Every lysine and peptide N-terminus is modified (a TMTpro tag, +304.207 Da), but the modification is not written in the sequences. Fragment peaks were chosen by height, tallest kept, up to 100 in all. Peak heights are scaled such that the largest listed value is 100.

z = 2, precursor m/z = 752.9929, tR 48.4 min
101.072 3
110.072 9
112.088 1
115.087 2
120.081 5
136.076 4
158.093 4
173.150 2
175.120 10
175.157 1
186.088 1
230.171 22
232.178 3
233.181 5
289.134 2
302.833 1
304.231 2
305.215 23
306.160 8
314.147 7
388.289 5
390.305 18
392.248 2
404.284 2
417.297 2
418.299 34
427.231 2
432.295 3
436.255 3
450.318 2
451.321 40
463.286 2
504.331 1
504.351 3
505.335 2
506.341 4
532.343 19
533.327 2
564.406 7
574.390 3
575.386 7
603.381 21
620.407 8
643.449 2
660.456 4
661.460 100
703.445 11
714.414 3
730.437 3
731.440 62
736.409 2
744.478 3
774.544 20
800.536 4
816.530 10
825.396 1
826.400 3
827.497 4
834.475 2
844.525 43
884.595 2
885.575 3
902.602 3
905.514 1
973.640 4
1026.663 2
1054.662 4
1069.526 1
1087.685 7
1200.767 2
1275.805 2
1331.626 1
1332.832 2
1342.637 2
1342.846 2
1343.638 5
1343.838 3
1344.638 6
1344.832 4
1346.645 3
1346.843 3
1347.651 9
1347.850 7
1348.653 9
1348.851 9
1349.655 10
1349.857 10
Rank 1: INAQLPLK
Reliability: firm
Alternative assignments: none
PTMs: only the fixed ones | Error: +5.2 ppm | Explained intensity: 67% | Bond coverage: 7 of 7 | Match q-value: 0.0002 | Protein match: Dephospho-CoA kinase domain-containing protein (Dcakd, Q8BHC4) | Precursor neutral mass: 1503.971 Da
Identified fragments: 101.072 immonium Q | 158.093 internal NA-CO | 186.088 internal NA | 305.215 intact tag | 314.147 internal NAQ | 390.305 a1 | 418.299 b1 | 427.231 internal NAQL | 451.321 y1 | 504.351 a2 | 532.343 b2 | 564.406 y2 | 575.386 a3 | 603.381 b3 | 643.449 y3-H2O | 661.460 y3 | 703.445 a4 | 714.414 b4-NH3 | 731.440 b4 | 744.478 precursor-NH3^2 | 774.544 y4 | 816.530 a5 | 827.497 b5-NH3 | 844.525 b5 | 885.575 y5-NH3 | 902.602 y5 | 973.640 y6 | 1026.663 a7 | 1054.662 b7 | 1087.685 y7

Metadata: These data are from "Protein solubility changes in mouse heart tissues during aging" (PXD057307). Sampled organism(s): Mus musculus. Conditions of this sample: material: heart tissue; fraction: 31. Enzyme: trypsin. Acquisition details: instrument Q Exactive HF, fragmentation HCD.